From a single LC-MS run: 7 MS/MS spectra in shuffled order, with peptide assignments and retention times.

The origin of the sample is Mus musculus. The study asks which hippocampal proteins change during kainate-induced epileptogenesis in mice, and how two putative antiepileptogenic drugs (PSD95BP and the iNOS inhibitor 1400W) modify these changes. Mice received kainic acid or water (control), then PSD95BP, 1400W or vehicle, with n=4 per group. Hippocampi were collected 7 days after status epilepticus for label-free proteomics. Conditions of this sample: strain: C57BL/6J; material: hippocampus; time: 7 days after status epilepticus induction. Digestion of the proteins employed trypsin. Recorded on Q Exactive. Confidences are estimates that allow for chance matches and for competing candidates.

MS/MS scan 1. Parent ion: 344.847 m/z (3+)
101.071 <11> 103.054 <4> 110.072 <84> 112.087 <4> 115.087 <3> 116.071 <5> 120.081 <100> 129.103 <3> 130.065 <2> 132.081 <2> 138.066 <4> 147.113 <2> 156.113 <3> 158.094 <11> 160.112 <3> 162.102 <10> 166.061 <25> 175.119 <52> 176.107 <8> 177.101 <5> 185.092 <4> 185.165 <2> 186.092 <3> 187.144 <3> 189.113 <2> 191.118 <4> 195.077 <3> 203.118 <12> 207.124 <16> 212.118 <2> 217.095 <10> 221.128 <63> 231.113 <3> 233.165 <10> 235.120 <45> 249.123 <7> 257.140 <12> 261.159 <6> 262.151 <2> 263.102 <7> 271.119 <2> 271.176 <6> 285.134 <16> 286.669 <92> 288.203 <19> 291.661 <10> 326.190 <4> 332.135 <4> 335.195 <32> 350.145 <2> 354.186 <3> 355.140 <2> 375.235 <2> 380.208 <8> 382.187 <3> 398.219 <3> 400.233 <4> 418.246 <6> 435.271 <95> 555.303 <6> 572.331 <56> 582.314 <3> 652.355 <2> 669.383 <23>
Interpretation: TFDPHFLR [0.99]
Peak identities: {"120.081": "immonium F", "435.271": "y3", "286.669": "y4 2+", "110.072": "immonium H", "221.128": "a2", "572.331": "y4", "175.119": "y1", "235.120": "int(PH)", "335.195": "y5 2+", "669.383": "y5", "288.203": "y2", "207.124": "int(PH-CO)", "285.134": "int(HF)", "257.140": "int(HF-CO)", "158.094": "y1-NH3", "233.165": "int(FL-CO)", "263.102": "int(FD)", "249.123": "b2", "271.176": "y2-NH3", "555.303": "y4-NH3", "418.246": "y3-NH3", "261.159": "int(FL)", "112.087": "immonium R-NH3", "382.187": "int(PHF)", "398.219": "int(HFL)", "231.113": "b2-H2O", "652.355": "y5-NH3", "350.145": "int(DPH)"}
Elution time: 48.2 minutes

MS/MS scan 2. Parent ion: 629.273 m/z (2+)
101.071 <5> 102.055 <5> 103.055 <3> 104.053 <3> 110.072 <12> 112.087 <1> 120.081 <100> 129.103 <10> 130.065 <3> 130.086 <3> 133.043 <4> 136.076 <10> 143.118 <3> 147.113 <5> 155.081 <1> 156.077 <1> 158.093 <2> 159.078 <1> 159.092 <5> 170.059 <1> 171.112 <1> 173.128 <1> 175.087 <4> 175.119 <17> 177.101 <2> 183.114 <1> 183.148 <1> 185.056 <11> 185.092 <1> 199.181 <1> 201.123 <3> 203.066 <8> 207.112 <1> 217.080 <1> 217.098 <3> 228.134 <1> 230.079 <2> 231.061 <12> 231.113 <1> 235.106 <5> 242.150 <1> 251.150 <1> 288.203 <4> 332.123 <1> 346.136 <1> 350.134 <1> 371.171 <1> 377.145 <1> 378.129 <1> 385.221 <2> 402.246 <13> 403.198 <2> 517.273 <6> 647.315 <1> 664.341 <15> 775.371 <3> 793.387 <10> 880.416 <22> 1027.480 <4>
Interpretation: DDFSEFDNLR [0.99]
Peak identities: {"120.081": "immonium F", "880.416": "y7", "175.119": "y1", "664.341": "y5", "402.246": "y3", "231.061": "b2", "793.387": "y6", "203.066": "a2", "517.273": "y4", "102.055": "immonium E", "235.106": "int(FS)", "1027.480": "y8", "288.203": "y2", "775.371": "y6-H2O", "217.098": "int(FS-H2O)", "385.221": "y3-NH3", "158.093": "y1-NH3", "230.079": "int(DN)", "350.134": "a3", "207.112": "int(FS-CO)", "378.129": "b3", "377.145": "int(FDN)", "112.087": "immonium R-NH3", "228.134": "int(NL)", "217.080": "int(SE)", "647.315": "y5-NH3"}
Elution time: 61.5 minutes

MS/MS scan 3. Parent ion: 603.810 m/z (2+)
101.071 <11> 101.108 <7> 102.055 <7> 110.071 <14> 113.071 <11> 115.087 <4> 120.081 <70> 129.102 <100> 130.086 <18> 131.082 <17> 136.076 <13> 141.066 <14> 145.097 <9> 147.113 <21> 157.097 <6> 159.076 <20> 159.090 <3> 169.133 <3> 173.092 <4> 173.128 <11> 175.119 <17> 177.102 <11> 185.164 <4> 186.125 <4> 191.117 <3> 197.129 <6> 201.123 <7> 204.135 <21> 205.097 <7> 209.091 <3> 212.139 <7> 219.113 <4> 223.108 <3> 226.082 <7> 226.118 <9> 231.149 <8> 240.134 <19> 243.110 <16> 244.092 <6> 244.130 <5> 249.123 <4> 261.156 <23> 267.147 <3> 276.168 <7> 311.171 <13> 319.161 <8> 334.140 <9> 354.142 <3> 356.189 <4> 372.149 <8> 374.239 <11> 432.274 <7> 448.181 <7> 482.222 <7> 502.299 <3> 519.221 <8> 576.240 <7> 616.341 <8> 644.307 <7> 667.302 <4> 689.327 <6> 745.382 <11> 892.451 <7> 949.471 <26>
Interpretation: GTVGFENQINK [0.99]
Peak identities: {"129.102": "y1-H2O", "120.081": "immonium F", "949.471": "y8", "261.156": "y2", "147.113": "y1", "159.076": "b2", "240.134": "b3-H2O", "130.086": "y1-NH3", "131.082": "a2", "141.066": "b2-H2O", "745.382": "y6", "374.239": "y3", "101.071": "immonium Q", "334.140": "int(GFE)", "372.149": "int(ENQ)", "616.341": "y5", "519.221": "int(FENQ)", "102.055": "immonium E", "892.451": "y7", "448.181": "int(GFEN)", "101.108": "immonium K", "244.130": "y2-NH3", "356.189": "int(NQI)", "354.142": "int(ENQ-H2O)", "502.299": "y4"}
Elution time: 41.0 minutes

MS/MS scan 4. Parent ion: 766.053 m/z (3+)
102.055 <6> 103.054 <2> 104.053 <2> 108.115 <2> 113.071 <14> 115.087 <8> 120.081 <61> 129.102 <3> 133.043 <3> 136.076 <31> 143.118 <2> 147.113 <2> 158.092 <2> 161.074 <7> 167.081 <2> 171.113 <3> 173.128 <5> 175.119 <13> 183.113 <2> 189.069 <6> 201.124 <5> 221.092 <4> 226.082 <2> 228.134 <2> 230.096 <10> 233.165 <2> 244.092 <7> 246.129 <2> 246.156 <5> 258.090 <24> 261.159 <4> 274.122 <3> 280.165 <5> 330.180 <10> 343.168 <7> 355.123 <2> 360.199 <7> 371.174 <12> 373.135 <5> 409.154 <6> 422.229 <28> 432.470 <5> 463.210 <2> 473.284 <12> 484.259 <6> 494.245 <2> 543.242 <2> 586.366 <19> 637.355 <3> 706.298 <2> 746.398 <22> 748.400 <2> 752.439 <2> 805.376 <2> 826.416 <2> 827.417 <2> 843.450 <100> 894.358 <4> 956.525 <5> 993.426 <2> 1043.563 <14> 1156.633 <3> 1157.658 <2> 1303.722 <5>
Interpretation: GMYGIENEVFLSLPC(cam)ILNAR [0.99]
Peak identities: {"843.450": "y7", "120.081": "immonium F", "136.076": "immonium Y", "422.229": "y7 2+", "258.090": "int(PC(cam))", "746.398": "y6", "586.366": "y5", "1043.563": "y9", "175.119": "y1", "371.174": "int(LPC(cam))", "473.284": "y4", "230.096": "int(PC(cam)-CO)", "161.074": "a2", "360.199": "y3", "343.168": "y3-NH3", "244.092": "int(EN)", "102.055": "immonium E", "484.259": "int(LPC(cam)I)", "409.154": "b4", "189.069": "b2", "956.525": "y8", "246.156": "y2", "173.128": "int(LS-CO)", "373.135": "int(ENE)", "201.124": "int(LS)", "1303.722": "y11", "894.358": "b8", "221.092": "int(YG)", "261.159": "int(FL)", "171.113": "int(GI)", "133.043": "immonium C(cam)", "274.122": "int(C(cam)I)", "233.165": "int(FL-CO)", "183.113": "int(LS-H2O)", "827.417": "y7-NH3 iso1", "355.123": "int(ENE-H2O)", "826.416": "y7-NH3", "104.053": "immonium M", "993.426": "b9", "228.134": "int(LN)", "226.082": "int(EN-H2O)", "143.118": "int(GI-CO)", "246.129": "int(C(cam)I-CO)", "158.092": "y1-NH3"}
Elution time: 85.5 minutes

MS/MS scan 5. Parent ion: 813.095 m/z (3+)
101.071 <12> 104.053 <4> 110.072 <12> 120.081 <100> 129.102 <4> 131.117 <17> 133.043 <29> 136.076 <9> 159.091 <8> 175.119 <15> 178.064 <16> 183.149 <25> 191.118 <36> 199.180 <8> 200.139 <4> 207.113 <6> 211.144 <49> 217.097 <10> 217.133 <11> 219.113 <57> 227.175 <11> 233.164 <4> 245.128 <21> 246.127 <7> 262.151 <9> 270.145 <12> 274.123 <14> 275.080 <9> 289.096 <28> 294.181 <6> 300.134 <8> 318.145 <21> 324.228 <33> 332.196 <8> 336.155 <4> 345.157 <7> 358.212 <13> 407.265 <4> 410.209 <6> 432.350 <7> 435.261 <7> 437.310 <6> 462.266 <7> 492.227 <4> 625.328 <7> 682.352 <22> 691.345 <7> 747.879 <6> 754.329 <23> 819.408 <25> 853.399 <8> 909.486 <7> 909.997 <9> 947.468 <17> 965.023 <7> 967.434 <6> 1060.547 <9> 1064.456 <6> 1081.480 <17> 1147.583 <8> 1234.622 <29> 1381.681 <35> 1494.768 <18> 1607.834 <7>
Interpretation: FALC(cam)QPLLLFSSLQHGYSLSR [0.99]
Peak identities: {"120.081": "immonium F", "219.113": "b2", "211.144": "int(PL)", "191.118": "a2", "1381.681": "y12", "324.228": "int(PLL)", "133.043": "immonium C(cam)", "1234.622": "y11", "289.096": "int(C(cam)Q)", "183.149": "int(PL-CO)", "819.408": "y7", "682.352": "y6", "245.128": "y2-NH3", "1494.768": "y13", "947.468": "y8", "175.119": "y1", "274.123": "int(LC(cam))", "358.212": "y3-NH3", "101.071": "immonium Q", "110.072": "immonium H", "227.175": "int(LL)", "262.151": "y2", "1060.547": "y9", "136.076": "immonium Y", "332.196": "b3", "1147.583": "y10", "199.180": "int(LL-CO)", "691.345": "y12 2+", "965.023": "y17-NH3 2+", "909.486": "y16 2+", "462.266": "y4", "1607.834": "y14", "246.127": "int(LC(cam)-CO)", "345.157": "int(ALC(cam))", "625.328": "y5", "747.879": "y13 2+", "410.209": "y7 2+", "437.310": "int(PLLL)", "492.227": "b4"}
Elution time: 78.8 minutes

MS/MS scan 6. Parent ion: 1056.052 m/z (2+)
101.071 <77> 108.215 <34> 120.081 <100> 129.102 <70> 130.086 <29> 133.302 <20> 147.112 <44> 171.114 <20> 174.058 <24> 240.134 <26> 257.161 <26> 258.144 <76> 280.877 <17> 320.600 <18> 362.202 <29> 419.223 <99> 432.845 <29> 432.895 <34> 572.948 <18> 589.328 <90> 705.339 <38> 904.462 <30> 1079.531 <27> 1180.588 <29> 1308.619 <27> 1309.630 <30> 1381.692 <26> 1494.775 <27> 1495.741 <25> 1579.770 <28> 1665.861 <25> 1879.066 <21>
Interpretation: (ac)-MDFLRNLFTQTLGLGSQK [0.99]
Peak identities: {"120.081": "immonium F", "419.223": "y4", "589.328": "y6", "101.071": "immonium Q", "258.144": "y2-NH3", "129.102": "y1-H2O", "147.112": "y1", "705.339": "b5", "1309.630": "b10 iso1", "362.202": "y3", "1180.588": "b9", "130.086": "y1-NH3", "1579.770": "b13", "1079.531": "b8", "1308.619": "b10", "257.161": "y2-H2O", "174.058": "b1", "171.114": "int(LG)"}
Elution time: 101.4 minutes

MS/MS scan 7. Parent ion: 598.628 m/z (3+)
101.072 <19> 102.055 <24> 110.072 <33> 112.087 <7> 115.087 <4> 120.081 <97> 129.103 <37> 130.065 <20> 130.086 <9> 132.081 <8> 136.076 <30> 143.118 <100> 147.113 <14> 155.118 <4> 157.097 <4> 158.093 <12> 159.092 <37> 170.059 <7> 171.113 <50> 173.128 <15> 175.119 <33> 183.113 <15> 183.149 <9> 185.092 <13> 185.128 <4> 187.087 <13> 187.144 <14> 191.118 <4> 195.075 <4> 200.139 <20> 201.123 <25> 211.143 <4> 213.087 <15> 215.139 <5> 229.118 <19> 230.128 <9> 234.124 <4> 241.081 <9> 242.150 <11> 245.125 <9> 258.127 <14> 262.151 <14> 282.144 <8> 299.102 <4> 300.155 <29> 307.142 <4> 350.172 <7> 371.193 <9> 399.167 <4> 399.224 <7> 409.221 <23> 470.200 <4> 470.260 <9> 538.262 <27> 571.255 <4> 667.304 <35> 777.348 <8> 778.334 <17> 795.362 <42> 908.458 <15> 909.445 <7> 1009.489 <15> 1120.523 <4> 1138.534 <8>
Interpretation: AVEVAWETLQEEFSR [0.99]
Peak identities: {"143.118": "a2", "120.081": "immonium F", "171.113": "b2", "795.362": "y6", "159.092": "immonium W", "667.304": "y5", "175.119": "y1", "300.155": "b3", "538.262": "y4", "201.123": "int(VE-CO)", "102.055": "immonium E", "409.221": "y3", "101.072": "immonium Q", "229.118": "int(VE)", "778.334": "y6-NH3", "1009.489": "y8", "187.144": "int(TL-CO)", "262.151": "y2", "158.093": "y1-NH3", "242.150": "int(LQ)", "245.125": "y2-NH3", "371.193": "int(LQE)", "470.260": "b5", "1138.534": "y9", "777.348": "y6-H2O", "282.144": "b3-H2O", "112.087": "immonium R-NH3", "399.224": "b4", "215.139": "int(TL)", "1120.523": "y9-H2O"}
Elution time: 72.5 minutes